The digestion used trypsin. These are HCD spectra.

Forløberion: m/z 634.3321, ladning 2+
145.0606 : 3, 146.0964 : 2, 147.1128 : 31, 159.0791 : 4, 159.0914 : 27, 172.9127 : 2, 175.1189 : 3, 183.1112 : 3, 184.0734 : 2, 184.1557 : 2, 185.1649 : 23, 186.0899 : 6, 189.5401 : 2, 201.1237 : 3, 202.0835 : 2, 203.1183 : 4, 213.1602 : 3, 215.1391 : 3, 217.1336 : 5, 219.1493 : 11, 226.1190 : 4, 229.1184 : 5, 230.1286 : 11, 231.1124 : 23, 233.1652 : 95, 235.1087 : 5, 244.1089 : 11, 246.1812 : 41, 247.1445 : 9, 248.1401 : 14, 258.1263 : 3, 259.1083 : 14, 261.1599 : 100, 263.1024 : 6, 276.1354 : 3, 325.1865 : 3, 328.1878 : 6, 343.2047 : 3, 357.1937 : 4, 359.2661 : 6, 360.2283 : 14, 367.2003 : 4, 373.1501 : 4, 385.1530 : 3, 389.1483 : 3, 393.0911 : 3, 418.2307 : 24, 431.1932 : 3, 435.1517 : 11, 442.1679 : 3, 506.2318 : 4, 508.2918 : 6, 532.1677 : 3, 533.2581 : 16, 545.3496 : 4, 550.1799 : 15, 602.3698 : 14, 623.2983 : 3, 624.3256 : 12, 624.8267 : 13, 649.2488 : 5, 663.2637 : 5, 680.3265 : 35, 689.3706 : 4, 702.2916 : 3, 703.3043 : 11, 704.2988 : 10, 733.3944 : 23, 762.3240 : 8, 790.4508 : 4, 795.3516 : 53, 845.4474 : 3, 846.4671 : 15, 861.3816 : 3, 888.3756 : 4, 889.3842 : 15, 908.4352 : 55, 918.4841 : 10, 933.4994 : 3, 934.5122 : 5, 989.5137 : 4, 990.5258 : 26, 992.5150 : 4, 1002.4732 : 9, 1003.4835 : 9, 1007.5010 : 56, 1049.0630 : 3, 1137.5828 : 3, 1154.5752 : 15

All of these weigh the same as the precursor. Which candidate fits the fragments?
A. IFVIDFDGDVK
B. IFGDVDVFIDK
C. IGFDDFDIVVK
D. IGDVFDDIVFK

Choice A, IFVIDFDGDVK. For the b and y ions, the match counts are 11 for A, 5 for B, 4 for C and 3 for D.

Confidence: 99%
Marked peaks:
147.1128  y1
246.1812  y2
418.2307  y4
533.2581  y5
680.3265  y6
795.3516  y7
908.4352  y8
1007.5010  y9
1154.5752  y10
261.1599  b2
360.2283  b3
258.1263  y5-H2O^2
233.1652  a2
185.1649  int. VI-CO
201.1237  int. ID-CO
213.1602  int. VI
219.1493  int. FV-CO
229.1184  int. ID
235.1087  int. DF-CO
247.1445  int. FV
263.1024  int. DF
328.1878  int. VID
435.1517  int. DFDG